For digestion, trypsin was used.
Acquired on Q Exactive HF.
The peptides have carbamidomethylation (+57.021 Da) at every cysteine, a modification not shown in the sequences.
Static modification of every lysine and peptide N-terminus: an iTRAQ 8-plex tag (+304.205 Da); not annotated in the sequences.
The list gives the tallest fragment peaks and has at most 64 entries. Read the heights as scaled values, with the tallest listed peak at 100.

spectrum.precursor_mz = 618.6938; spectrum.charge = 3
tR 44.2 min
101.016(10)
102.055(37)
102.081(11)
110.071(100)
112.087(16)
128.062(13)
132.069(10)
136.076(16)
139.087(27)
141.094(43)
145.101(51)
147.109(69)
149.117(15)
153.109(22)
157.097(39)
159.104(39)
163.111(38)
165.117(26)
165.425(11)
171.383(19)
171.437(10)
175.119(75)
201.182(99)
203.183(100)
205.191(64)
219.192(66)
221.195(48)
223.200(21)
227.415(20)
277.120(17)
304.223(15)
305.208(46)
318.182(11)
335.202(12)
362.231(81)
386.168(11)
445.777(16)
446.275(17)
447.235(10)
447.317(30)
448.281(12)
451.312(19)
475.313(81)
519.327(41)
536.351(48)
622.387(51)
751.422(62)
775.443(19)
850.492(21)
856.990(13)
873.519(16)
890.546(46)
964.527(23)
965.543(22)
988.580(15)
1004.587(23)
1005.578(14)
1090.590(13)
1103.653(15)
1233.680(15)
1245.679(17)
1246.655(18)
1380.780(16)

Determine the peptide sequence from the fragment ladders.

The precursor is at m/z 618.6938, its charge is 3+, and its neutral mass is 1853.060 Da.

y series (read from the C-terminus; start 19.018, water plus a proton):
y1 175.119: +156.101 = R
y 890.546: +715.427 = a stretch of undetermined residues
y 1004.587: +114.041 = N
y 1103.653: +99.066 = V
MH+ minus the last y ion: 750.41 = a stretch of undetermined residues

b ions in order from the N-terminus, measured from a proton (1.007):
b1 362.231: +361.224 = G with the terminal +304.21
b2 475.313: +113.082 = L/I
b3 622.387: +147.074 = F
b4 751.422: +129.035 = E
b5 850.492: +99.070 = V
b6 964.527: +114.035 = N

Sequence with mass gaps: GLFEVN{715.427}R. Leu and Ile weigh the same, so both are written L.

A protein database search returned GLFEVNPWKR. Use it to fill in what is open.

PWK[iTRAQ8plex] weighs 715.432, for the gap of 715.427.
Total: 1853.077 Da calculated, 1853.060 Da from the precursor.

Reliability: confident
Explained peaks: 102.06 = immonium E, 112.09 = immonium R-NH3, 175.12 = y1, 305.21 = cleaved tag, 362.23 = b1, 445.78 = y4^2+, 446.28 = y4^2+ M+1, 447.32 = a2, 475.31 = b2, 622.39 = b3, 751.42 = b4, 850.49 = b5, 873.52 = y4-NH3, 890.55 = y4, 964.53 = b6, 1004.59 = y5, 1103.65 = y6